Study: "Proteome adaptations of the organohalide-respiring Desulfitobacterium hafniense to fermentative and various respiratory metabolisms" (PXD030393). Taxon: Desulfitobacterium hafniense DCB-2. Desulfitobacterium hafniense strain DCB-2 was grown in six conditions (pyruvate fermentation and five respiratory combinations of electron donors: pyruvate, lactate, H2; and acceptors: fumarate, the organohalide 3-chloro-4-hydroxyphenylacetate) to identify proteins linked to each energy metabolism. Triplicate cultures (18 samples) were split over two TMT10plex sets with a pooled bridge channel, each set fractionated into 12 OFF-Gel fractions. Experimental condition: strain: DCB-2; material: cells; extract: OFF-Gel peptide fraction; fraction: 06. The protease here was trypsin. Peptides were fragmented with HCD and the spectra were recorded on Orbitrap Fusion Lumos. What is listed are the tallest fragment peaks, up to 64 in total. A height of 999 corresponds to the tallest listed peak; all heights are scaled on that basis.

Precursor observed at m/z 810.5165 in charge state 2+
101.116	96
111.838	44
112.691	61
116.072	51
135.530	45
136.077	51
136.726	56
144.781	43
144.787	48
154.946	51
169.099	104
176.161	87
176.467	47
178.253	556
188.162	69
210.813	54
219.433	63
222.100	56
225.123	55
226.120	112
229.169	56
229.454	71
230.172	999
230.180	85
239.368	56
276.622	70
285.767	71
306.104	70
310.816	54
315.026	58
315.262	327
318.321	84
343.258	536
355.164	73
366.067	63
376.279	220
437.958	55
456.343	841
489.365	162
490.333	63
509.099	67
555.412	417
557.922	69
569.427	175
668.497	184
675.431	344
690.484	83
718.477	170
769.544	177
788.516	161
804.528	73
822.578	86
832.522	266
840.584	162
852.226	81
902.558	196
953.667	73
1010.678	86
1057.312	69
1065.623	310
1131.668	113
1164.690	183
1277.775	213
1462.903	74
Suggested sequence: [+229.1629]-IIVYNLGELK[+229.1629] (secure)
Elemental formula: C71[13C]8H132N14[15N]2O19; Precursor error: +7.4 ppm; Intensity explained: 59%; Source protein: Cyclic nucleotide-binding protein (Dhaf_0733, B8FW11); Position in protein: 214-223; Observed mass: 1619.018 Da
Ion assignments:
230.172	cleaved tag
456.343	b2
343.258	b1
555.412	b3
675.431	y4
315.262	a1
1065.623	y7
832.522	b5
376.279	y1
1277.775	y9
902.558	y6
1164.690	y8
718.477	b4
489.365	y2
788.516	y5
1131.668	b8
690.484	a4
804.528	a5
136.077	imm(Y)